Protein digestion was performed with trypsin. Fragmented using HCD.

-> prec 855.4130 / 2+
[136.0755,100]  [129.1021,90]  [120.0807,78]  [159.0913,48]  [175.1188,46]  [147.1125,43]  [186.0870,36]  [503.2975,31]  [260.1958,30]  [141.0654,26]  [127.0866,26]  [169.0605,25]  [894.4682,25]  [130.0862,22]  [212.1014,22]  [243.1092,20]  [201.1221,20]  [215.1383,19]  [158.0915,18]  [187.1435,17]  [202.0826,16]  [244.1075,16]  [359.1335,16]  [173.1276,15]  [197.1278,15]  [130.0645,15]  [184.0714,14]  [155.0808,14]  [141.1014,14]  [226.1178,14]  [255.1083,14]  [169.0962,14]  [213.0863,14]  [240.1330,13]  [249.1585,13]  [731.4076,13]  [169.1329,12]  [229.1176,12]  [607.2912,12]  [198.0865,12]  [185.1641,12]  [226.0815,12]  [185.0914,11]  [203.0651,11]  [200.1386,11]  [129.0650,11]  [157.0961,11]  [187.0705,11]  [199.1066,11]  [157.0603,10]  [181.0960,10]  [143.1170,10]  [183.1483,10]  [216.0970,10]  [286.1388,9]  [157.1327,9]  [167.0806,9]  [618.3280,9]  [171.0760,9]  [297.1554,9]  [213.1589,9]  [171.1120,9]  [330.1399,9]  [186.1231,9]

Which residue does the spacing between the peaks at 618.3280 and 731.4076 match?
The step is 113.0796; leucine or isoleucine (L/I) has residue mass 113.0841 and matches it.

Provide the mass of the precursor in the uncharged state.
Neutral mass: 1708.811 Da; formula: (m/z − 1.00728) × 2.

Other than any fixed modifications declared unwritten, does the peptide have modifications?
Nope.

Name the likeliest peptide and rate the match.
- ANSDSNQVYLDGWLK (prob. 0.99)

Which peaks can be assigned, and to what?
- y1, 147.1125
- y2, 260.1958
- y4, 503.2975
- y5, 618.3280
- y6, 731.4076
- y7, 894.4682
- b2, 186.0870
- y1-H2O, 129.1021
- y1-NH3, 130.0862
- b2-NH3, 169.0605
- b3-H2O, 255.1083
- a2, 158.0915
- int. LDG, 286.1388
- int. SNQ, 330.1399
- int. DGW, 359.1335
- Y immonium, 136.0755
- W immonium, 159.0913

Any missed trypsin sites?
No, none.

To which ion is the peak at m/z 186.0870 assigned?
The peak at m/z 186.0870 is b2: the first 2 residues (AN), charge 1+.

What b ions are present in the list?
b2.

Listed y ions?
y1, y2, y4, y5, y6 and y7.